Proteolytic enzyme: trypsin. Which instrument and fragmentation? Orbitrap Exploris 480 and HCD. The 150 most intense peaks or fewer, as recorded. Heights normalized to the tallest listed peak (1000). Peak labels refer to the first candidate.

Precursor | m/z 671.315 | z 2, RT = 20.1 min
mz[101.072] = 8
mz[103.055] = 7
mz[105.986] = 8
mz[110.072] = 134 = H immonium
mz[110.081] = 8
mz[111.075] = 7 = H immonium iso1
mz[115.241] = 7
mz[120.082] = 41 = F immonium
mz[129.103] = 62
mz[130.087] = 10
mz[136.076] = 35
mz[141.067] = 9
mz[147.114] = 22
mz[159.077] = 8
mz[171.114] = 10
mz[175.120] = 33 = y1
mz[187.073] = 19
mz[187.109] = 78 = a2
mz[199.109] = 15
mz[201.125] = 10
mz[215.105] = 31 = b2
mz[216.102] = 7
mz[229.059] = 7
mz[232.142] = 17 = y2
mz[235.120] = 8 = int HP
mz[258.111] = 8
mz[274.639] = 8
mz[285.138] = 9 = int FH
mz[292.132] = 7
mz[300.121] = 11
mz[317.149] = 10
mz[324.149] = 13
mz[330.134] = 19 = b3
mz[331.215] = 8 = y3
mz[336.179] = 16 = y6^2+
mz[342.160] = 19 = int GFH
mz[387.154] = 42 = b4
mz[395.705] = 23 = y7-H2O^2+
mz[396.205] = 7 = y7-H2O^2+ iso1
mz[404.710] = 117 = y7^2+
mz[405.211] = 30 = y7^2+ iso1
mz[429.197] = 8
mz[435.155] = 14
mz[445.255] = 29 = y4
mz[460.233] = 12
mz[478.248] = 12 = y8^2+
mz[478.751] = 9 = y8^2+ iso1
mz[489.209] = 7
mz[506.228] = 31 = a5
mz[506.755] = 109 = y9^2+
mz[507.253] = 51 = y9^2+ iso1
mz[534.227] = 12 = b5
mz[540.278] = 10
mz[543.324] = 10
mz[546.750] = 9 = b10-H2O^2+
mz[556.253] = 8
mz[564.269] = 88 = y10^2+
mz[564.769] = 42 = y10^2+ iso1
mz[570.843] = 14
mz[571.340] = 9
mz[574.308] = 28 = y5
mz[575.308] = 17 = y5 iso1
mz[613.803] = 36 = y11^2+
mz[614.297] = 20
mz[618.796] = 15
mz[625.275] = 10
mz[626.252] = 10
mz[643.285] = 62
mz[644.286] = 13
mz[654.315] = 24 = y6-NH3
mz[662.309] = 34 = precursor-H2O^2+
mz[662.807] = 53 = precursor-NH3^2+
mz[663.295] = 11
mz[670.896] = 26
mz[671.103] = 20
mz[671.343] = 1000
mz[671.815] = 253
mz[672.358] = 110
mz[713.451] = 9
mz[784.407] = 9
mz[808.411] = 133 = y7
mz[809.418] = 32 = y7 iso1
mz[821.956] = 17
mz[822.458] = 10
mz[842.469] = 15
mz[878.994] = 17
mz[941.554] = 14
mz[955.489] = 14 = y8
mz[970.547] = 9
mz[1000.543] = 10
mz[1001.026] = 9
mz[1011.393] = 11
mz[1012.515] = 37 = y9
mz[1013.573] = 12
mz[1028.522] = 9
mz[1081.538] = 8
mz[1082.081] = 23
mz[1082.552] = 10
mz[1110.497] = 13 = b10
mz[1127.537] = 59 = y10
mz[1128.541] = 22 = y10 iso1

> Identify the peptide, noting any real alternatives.
1) DVDGFHPENVGR (high, 99%)

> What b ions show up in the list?
b2, b3, b4, b5 and b10.

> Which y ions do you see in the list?
y1, y2, y3, y4, y5, y6, y7, y8, y9, y10 and y11.

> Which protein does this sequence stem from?
Bifunctional protein FolD (folD, A0A4P6HHD9, Solidesulfovibrio carbinolicus), residues 117 to 128.

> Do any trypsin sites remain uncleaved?
Missed cleavages: none.